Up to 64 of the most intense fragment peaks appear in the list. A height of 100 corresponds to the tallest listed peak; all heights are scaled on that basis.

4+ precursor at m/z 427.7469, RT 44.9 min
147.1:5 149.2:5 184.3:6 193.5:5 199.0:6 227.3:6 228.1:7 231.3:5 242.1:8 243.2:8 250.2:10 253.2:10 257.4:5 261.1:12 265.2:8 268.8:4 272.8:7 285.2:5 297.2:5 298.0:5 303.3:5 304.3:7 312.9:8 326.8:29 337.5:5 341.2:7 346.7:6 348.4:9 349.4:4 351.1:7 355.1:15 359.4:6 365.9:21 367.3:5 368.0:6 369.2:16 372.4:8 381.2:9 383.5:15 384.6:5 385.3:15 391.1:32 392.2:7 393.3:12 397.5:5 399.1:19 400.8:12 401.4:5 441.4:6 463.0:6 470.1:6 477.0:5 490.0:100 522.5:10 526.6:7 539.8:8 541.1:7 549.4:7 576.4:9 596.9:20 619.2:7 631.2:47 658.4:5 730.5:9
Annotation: {"490.0": "y8++", "631.2": "b5+", "365.9": "b6++", "596.9": "y10++", "369.2": "b3+", "355.1": "y3+", "730.5": "b6+", "539.8": "y9++", "242.1": "a2+", "351.1": "b3-H2O+", "541.1": "y4+", "341.2": "a3+", "147.1": "y1+"}
Top hit: RLVFDVPLLNE[+57.0215]HAK (0.45) or RLVFDVPLLNEH[+57.0215]AK (0.25) or none of these (0.30)
Precursor neutral mass: 1706.958 Da

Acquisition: The sample was taken from Mus musculus. Recorded for this sample: material: heart ventricle lysate. Proteolysis: trypsin. Instrument: LTQ Orbitrap Discovery (fragmentation by CID). The fragment scans are low resolution (about ±0.5 m/z).